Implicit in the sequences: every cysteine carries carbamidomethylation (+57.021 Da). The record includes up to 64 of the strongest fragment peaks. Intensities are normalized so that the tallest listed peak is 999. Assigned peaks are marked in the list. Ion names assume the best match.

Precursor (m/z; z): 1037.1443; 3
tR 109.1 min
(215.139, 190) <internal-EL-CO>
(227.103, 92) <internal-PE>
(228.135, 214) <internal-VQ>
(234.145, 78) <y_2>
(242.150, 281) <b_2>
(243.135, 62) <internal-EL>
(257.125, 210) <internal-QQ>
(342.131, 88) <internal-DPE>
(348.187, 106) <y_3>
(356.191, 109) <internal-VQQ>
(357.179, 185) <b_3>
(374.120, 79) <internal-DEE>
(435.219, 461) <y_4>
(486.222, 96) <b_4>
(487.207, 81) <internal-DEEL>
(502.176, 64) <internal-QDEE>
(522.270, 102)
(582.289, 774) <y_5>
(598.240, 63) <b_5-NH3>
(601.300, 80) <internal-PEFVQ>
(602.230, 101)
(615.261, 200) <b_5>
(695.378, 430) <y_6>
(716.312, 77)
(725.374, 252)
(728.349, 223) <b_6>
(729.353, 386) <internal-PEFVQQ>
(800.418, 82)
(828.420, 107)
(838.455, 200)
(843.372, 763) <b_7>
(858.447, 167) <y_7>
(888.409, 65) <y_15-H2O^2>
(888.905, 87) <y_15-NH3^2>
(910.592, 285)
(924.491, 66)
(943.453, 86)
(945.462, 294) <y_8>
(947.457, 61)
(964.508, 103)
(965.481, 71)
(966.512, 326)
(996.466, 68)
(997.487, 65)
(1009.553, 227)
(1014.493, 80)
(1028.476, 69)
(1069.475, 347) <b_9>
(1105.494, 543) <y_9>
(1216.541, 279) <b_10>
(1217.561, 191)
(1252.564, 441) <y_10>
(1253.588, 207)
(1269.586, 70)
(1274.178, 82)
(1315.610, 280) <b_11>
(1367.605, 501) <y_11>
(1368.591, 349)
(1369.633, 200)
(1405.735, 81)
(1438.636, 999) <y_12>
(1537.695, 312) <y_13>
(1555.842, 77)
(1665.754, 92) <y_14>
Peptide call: LQDEELDPEFVQQVADFCSYIFSNSK isolated at M+1 (0.90)
Mods: only the fixed ones | Chemical formula: C138H202N32O48S | Theoretical neutral mass: 3107.4070 Da | Matched intensity: 73% | Backbone bonds with an ion: 22 of 25 | Observed mass: 3108.411 Da (M+1 peak)

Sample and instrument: Sample origin: Homo sapiens. Conditions of this sample: material: lung tissue; clinical group: lung adenocarcinoma tumor; method: nanoLC-MS/MS, Q Exactive Plus, data-dependent, label-free. Protein digestion was performed with trypsin. Peptides were fragmented with HCD.